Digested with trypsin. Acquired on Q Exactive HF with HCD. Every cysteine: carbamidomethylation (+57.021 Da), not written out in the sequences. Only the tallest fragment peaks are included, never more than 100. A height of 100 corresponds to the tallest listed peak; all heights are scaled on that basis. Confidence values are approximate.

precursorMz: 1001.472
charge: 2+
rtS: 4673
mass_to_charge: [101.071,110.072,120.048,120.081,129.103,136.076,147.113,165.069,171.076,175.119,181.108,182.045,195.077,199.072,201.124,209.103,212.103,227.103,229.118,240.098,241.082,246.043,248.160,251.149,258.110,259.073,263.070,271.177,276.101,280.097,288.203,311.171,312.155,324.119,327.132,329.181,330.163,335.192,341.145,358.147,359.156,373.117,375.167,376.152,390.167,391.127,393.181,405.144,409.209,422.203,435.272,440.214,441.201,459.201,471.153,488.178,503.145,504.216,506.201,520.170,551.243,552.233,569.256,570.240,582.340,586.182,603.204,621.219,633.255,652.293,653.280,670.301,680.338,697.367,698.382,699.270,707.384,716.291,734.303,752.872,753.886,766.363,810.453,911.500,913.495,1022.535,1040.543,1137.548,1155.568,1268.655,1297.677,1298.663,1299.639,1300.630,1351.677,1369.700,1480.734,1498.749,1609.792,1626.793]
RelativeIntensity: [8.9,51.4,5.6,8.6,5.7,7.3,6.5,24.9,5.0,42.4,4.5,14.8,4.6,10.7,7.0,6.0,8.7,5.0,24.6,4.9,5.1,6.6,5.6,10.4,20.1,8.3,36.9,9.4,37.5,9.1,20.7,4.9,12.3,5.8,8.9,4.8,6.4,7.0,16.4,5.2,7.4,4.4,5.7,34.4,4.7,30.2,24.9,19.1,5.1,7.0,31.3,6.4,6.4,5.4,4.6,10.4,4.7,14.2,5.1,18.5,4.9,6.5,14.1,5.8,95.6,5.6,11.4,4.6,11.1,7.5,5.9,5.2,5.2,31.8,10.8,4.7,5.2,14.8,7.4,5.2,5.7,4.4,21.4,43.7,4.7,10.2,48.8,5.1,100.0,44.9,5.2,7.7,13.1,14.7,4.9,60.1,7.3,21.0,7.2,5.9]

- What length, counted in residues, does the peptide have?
  Residues: 16.

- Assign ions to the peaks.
  Q immonium (101.071); F immonium (120.081); y1 (175.119); a2 (201.124); b2 (229.118); int QE-H2O (240.098); int QE (258.110); int DM[Oxidation] (263.070); y2-NH3 (271.177); int M[Oxidation]Q (276.101); y2 (288.203); b3-CH4SO (312.155); int QET-H2O (341.145); b3-H2O (358.147); int QET (359.156); b3 (376.152); int DM[Oxidation]Q (391.127); int M[Oxidation]QE (405.144); y3 (435.272); b4-CH4SO (440.214); b4 (504.216); int DM[Oxidation]QE (520.170); b5-CH4SO (569.256); y4 (582.340); b5 (633.255); b6-CH4SO (670.301); y5-NH3 (680.338); y5 (697.367); b6-H2O (716.291); b6 (734.303); y6 (810.453); y7 (911.500); y8-H2O (1022.535); y8 (1040.543); y9-H2O (1137.548); y9 (1155.568); y10 (1268.655); y11 (1369.700); y12-H2O (1480.734); y12 (1498.749); y13 (1626.793)

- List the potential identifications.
  IDM[Oxidation]QETIDETLDFFLR
Confidence: strong

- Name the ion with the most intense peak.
  m/z 1155.568 is identified as y9, representing the last 9 residues (DETLDFFLR), charge 1+.

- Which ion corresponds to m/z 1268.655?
  Peak m/z 1268.655 -> y10: the last 10 residues (IDETLDFFLR), charge 1+.

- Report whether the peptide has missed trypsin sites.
  No missed sites.